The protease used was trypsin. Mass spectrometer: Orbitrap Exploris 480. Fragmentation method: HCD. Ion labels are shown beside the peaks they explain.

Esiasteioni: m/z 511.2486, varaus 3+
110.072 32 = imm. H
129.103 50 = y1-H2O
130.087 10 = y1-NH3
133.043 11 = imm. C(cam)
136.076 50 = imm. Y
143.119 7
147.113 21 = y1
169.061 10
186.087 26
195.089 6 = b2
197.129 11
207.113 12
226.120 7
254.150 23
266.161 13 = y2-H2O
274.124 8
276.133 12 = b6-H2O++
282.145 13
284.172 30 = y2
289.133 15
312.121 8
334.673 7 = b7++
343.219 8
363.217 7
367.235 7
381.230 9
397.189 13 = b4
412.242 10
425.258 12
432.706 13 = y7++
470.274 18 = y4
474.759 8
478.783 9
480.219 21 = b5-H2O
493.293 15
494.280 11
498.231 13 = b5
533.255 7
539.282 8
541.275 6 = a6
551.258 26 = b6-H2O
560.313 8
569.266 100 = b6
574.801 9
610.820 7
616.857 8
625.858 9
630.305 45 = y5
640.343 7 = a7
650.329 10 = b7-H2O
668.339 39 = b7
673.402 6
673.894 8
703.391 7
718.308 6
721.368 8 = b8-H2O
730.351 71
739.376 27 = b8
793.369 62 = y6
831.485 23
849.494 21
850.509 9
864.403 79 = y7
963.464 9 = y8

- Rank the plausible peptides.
  1. HGTTTAVAYC[Carbamidomethyl]SVHK, probability 99%